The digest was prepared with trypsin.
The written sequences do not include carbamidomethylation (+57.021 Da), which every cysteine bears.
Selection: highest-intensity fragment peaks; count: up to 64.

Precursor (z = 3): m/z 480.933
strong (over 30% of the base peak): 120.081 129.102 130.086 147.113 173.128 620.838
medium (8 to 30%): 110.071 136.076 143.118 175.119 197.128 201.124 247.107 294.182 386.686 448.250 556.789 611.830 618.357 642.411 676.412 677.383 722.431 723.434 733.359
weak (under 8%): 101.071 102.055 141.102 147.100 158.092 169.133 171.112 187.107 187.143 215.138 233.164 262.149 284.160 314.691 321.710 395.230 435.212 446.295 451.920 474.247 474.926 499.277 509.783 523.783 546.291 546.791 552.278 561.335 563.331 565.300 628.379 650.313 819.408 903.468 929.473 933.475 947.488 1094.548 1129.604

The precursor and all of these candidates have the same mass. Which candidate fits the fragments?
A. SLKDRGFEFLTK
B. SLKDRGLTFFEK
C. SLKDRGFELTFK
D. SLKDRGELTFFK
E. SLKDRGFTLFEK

SLKDRGFELTFK, labeled C. The b and y ion matches total 7 for A, 7 for B, 10 for C, 7 for D and 7 for E.

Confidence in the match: 99%
Fragment assignments: y1 (147.113), y2 (294.182), y3 (395.230), y8(2+) (499.277), y9(2+) (556.789), y10(2+) (620.838), y11(2+) (677.383), y11(3+) (451.920), b2 (201.124), b8 (933.475), b9(2+) (523.783), y1-18 (129.102), y1-17 (130.086), y9-18 (1094.548), y10-18(2+) (611.830), b10-18 (1129.604), b10-18(2+) (565.300), a2 (173.128), parent-18(3+) (474.926), int(LT-28) (187.143), int(LT-18) (197.128), int(LT) (215.138), imm(E) (102.055), imm(F) (120.081)